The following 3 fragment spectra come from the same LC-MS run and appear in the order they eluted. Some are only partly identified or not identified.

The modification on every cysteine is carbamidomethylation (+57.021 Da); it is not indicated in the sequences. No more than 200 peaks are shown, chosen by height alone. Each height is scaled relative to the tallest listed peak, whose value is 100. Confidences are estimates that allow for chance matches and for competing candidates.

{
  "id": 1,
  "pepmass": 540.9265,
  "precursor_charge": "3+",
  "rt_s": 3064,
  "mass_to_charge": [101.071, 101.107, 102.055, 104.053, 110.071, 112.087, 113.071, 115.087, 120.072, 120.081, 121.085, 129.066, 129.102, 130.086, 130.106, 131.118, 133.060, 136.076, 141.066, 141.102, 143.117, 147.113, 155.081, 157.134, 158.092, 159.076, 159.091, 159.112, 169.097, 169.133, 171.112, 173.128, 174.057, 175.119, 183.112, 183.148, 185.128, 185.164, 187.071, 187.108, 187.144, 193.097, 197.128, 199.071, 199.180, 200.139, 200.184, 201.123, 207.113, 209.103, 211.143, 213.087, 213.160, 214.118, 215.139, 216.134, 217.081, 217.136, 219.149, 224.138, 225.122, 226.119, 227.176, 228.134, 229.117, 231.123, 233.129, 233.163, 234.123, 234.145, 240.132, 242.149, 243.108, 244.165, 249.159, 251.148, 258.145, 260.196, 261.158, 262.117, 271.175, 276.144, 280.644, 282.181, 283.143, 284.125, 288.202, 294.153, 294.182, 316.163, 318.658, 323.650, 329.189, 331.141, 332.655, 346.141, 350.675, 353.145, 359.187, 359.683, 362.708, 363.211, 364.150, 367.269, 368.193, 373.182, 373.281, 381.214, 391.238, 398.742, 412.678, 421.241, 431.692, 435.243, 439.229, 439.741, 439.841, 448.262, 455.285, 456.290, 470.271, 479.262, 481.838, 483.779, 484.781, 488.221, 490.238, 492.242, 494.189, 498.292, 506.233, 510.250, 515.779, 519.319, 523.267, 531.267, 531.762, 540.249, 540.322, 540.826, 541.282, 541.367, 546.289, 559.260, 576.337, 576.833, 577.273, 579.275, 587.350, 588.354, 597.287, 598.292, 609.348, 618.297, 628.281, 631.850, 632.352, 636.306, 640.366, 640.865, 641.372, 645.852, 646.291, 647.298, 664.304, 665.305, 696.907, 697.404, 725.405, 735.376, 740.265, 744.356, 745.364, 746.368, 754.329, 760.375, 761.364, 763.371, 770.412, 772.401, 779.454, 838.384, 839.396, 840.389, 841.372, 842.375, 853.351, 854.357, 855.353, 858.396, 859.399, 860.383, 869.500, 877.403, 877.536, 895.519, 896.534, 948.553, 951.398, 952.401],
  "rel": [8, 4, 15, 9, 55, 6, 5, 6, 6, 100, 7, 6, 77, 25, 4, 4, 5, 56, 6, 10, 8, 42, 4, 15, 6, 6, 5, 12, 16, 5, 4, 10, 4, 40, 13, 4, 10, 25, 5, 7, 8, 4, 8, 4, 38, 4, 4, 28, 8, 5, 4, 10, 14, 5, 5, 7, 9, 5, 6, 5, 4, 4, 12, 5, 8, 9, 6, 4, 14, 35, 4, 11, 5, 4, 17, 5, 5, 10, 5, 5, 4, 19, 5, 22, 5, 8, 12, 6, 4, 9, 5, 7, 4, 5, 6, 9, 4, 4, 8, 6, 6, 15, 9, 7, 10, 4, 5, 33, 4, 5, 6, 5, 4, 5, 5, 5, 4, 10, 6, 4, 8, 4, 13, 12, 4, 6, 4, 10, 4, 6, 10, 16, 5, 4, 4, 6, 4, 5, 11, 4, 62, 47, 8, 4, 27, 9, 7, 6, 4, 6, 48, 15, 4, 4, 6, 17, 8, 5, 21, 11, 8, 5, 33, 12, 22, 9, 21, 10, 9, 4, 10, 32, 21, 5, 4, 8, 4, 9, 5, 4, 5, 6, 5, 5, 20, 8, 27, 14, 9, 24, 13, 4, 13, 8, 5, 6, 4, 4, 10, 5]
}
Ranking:
1) [Formyl]-KHPDASVNFSEFSK (prob. 0.60)
2) K[Formyl]HPDASVNFSEFSK (prob. 0.25)
Same sequence; the site is what is uncertain.
From protein: High mobility group protein B1 (HMGB1, P09429) | Species: Homo sapiens | Observed mass: 1619.758 Da
Peak labels (best match):
imm(K)	101.107
imm(E)	102.055
imm(H)	110.071
imm(F)	120.081
imm(F) 13C	121.085
a1	129.102
y1-NH3	130.086
a1 13C	130.106
internal-AS-H2O	141.066
y1	147.113
internal-AS	159.076
internal-SV-CO	159.112
internal-SV-H2O	169.097
internal-DA	187.071
internal-SV	187.108
internal-SE-H2O	199.071
internal-PD	213.087
internal-VN	214.118
y2-H2O	216.134
internal-SE	217.081
internal-NF-CO	234.123
y2	234.145
internal-ASV-H2O	240.132
internal-ASV	258.145
internal-NF	262.117
b2-H2O	276.144
internal-PDA	284.125
b2	294.153
b6-H2O++	323.650
b6++	332.655
internal-FSE-H2O	346.141
a3	363.211
internal-FSE	364.150
b7-H2O++	373.182
y3	381.214
b4-H2O	488.221
y4-H2O	492.242
b4	506.233
y4	510.250
b5-H2O	559.260
b5	577.273
y5-H2O	579.275
y5	597.287
y5 13C	598.292
a6	636.306
b6-H2O	646.291
b6-H2O 13C	647.298
b6	664.304
b6 13C	665.305
a7	735.376
y6	744.356
y6 13C	745.364
y6 13C2	746.368
b7	763.371
y7-H2O	840.389
y7-NH3	841.372
y7-NH3 13C	842.375
y7	858.396
y7 13C	859.399
b8-NH3	860.383

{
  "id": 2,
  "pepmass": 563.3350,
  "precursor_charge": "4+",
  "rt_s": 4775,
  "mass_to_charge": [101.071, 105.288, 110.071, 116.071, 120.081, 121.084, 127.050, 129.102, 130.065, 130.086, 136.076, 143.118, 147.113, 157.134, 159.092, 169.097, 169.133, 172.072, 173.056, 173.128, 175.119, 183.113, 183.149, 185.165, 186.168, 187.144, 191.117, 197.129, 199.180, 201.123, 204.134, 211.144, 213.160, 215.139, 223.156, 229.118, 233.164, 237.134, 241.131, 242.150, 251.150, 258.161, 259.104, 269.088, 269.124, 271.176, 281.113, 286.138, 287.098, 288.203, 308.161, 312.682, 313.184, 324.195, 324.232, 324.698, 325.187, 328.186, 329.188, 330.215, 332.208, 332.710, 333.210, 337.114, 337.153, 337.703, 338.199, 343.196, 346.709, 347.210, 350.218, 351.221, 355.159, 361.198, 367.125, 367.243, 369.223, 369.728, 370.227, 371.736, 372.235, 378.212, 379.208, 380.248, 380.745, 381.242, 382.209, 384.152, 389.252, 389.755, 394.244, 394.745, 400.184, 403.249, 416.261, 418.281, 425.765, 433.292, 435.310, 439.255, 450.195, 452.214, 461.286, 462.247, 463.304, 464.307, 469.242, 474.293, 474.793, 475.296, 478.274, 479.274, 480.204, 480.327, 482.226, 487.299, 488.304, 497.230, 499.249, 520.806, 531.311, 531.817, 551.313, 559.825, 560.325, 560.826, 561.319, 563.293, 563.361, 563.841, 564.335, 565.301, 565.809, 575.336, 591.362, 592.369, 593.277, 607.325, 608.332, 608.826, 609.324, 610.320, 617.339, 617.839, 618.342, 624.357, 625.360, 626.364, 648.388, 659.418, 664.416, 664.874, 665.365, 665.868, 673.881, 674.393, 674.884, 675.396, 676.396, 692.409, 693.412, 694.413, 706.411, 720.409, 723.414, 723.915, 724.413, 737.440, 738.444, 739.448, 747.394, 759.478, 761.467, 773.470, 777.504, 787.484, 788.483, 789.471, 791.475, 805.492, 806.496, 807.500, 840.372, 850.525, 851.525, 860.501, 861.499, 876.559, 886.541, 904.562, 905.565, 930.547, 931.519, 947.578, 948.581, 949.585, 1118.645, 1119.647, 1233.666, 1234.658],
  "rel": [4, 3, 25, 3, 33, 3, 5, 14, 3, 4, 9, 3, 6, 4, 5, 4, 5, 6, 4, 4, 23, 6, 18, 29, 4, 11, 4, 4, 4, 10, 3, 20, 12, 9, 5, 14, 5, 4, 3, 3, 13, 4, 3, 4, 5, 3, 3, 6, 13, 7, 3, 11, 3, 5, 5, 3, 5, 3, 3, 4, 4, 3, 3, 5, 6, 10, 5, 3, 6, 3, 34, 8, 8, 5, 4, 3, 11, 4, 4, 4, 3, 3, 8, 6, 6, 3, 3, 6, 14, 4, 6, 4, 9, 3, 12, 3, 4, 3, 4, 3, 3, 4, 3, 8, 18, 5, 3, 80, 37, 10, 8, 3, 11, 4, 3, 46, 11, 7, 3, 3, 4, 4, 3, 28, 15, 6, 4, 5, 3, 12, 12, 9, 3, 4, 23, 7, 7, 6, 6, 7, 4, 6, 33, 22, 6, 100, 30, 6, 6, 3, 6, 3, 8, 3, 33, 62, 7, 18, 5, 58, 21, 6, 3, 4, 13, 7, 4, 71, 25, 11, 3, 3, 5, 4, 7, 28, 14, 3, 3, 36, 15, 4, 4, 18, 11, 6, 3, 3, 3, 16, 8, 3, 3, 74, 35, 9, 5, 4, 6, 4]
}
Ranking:
1) LVHLQTLVLN[Deamidated]GNPLLHAQLR (prob. 0.99)
Modifications: deamidation on N10 | Formula: C102H172N30O27 | Bond coverage: 18 of 19 | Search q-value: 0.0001 | From protein: Protein flightless-1 homolog (FLII, Q13045) | Species: Homo sapiens | Observed mass: 2249.311 Da
Peak labels:
imm(Q)	101.071
imm(H)	110.071
internal-GN	172.072
internal-N[Deamidated]G	173.056
y1	175.119
internal-PL-CO	183.149
a2	185.165
a2 13C	186.168
internal-TL-CO	187.144
internal-TL-H2O	197.129
internal-LN[Deamidated]-CO	201.123
internal-PL	211.144
b2	213.160
internal-TL	215.139
internal-HL-CO	223.156
internal-LN[Deamidated]	229.118
internal-VH	237.134
internal-LQ	242.150
internal-HL	251.150
internal-GNP	269.124
y2-NH3	271.176
internal-LN[Deamidated]G	286.138
internal-N[Deamidated]GN	287.098
y2	288.203
y5++	312.682
y5++ 13C	313.184
internal-NPL	325.187
internal-VLN[Deamidated]	328.186
b3-H2O	332.208
b6-H2O++	337.703
internal-LQT	343.196
b6++	346.709
b6++ 13C	347.210
b3	350.218
b3 13C	351.221
y6++	369.223
y6++ 13C	369.728
internal-HLQ	379.208
internal-GNPL	382.209
internal-N[Deamidated]GNP	384.152
b7-H2O++	394.244
b7-H2O++ 13C	394.745
internal-LN[Deamidated]GN	400.184
b7++	403.249
y3	416.261
y7++	425.765
a4	435.310
internal-PLLH	461.286
b4	463.304
b4 13C	464.307
y8++	474.293
y8++ 13C	474.793
y8++ 13C2	475.296
internal-VHLQ	478.274
internal-VHLQ 13C	479.274
y4	487.299
y4 13C	488.304
y9++	531.311
y9++ 13C	531.817
y10-NH3++	551.313
y10++	559.825
y10++ 13C	560.325
y10++ 13C2	560.826
b5	591.362
b5 13C	592.369
y5-NH3	607.325
y11-NH3++	608.826
y11-NH3++ 13C	609.324
y11++	617.339
y11++ 13C	617.839
y11++ 13C2	618.342
y5	624.357
y5 13C	625.360
y5 13C2	626.364
a6	664.416
y12-NH3++	665.365
y12-NH3++ 13C	665.868
y12++	673.881
b6-H2O	674.393
b6-H2O 13C	675.396
b6-H2O 13C2	676.396
b6	692.409
b6 13C	693.412
b6 13C2	694.413
y6-NH3	720.409
y13++	723.414
y13++ 13C	723.915
y13++ 13C2	724.413
y6	737.440
y6 13C	738.444
y6 13C2	739.448
b7-H2O	787.484
b7-H2O 13C	788.483
b7	805.492
b7 13C	806.496
b7 13C2	807.500
y7	850.525
y7 13C	851.525
b8	904.562
b8 13C	905.565
y8-NH3	930.547
y8	947.578
y8 13C	948.581
y8 13C2	949.585
y10	1118.645
y10 13C	1119.647
y11	1233.666

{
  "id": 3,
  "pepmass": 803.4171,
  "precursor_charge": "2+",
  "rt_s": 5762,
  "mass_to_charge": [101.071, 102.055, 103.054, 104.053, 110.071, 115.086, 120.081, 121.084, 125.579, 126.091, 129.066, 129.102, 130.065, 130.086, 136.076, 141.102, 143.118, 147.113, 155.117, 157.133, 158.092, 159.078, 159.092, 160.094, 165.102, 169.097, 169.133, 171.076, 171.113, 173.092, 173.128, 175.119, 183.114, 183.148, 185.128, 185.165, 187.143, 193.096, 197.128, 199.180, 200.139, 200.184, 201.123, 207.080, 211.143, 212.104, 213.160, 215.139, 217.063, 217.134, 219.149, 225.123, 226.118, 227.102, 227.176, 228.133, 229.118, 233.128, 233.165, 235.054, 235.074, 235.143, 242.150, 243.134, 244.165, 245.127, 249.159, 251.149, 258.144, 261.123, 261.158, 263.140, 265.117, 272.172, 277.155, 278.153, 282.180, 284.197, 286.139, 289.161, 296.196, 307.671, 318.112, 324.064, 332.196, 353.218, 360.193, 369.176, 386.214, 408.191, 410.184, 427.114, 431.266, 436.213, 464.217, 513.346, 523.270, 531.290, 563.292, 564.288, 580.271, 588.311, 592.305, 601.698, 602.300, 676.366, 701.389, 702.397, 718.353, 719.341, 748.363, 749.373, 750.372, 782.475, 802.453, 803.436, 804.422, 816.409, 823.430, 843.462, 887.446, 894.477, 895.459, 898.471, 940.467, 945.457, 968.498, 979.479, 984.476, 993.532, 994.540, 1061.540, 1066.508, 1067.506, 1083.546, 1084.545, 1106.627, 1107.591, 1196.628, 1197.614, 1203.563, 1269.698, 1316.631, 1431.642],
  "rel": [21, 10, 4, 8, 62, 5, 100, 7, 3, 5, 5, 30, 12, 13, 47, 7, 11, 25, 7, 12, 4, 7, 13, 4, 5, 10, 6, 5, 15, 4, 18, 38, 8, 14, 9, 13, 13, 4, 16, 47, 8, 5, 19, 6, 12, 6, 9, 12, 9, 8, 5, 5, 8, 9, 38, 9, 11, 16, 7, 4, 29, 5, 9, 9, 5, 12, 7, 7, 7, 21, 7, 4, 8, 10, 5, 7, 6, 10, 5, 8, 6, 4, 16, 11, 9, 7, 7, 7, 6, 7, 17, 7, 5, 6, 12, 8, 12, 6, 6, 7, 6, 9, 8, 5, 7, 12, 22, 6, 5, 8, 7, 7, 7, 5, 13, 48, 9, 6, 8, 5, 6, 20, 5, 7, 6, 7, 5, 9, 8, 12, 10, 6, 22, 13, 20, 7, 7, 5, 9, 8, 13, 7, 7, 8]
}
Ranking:
1) M[Oxidation]STYLVAFIVGEMK as its M+1 isotope (prob. 0.90)
Modifications: oxidation on M1 | Formula: C73H117N15O21S2 | Bond coverage: 11 of 13 | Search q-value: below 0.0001 | From protein: Leucyl-cystinyl aminopeptidase (LNPEP, Q9UIQ6) | Species: Homo sapiens | Observed mass: 1604.820 Da (M+1 peak)
Peak labels:
imm(E)	102.055
imm(M)	104.053
imm(F)	120.081
imm(F) 13C	121.084
y1-H2O	129.102
y1-NH3	130.086
imm(Y)	136.076
y1	147.113
b2-CH4SO	171.076
a2	207.080
b2-H2O	217.063
b2	235.074
y2-NH3	261.123
y2	278.153
internal-LVA	284.197
internal-VGE	286.139
b3-H2O	318.112
internal-AFI	332.196
internal-LVAF	431.266
y4	464.217
y5	563.292
y6	676.366
y7	823.430
y8	894.477
y9	993.532
y9 13C	994.540
y10	1106.627
y11	1269.698

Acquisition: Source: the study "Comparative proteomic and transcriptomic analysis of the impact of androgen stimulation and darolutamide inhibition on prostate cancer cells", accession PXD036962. The sample was obtained from Homo sapiens. Conditions of this sample: strain: VCaP; material: prostate cancer cell line. Digestion of the proteins employed trypsin. Run on Q Exactive Plus, fragmented with HCD.